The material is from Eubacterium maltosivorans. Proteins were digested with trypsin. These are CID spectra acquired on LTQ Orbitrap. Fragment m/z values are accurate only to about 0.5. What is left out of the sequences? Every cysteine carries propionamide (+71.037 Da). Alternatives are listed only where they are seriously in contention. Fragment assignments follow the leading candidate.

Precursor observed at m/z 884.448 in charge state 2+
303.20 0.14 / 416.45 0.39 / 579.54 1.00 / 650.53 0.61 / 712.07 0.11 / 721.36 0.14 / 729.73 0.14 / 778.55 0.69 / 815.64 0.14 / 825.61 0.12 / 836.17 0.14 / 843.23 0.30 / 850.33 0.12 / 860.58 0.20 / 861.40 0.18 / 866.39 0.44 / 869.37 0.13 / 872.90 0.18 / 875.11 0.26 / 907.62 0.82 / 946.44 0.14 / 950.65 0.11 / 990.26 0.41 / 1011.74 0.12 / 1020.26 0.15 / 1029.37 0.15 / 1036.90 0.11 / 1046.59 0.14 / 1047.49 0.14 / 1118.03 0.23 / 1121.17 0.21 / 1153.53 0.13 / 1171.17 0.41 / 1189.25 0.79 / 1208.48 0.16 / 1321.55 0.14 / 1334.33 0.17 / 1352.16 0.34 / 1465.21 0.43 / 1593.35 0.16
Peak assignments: 579.54 y4 | 907.62 y8 | 1189.25 b12 | 778.55 y7 | 650.53 y5 | 990.26 b9 | 416.45 y3 | 843.23 b8-18 | 1208.48 y11 | 1029.37 b10-18 | 303.20 y2 | 1047.49 b10 | 1321.55 y12 | 721.36 y6
Likeliest peptide: VSEMLSTLEGAAYIQR (prob. 99%)
Mods: none
Molecular formula: C76H126N20O26S
Monoisotopic mass: 1766.8873 Da
Bonds covered: 9 of 15
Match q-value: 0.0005
Protein: 2-oxoglutarate oxidoreductase (CPZ25_019425, A0A4V1GMI4)
Taxon: Eubacterium maltosivorans
Precursor neutral mass: 1766.881 Da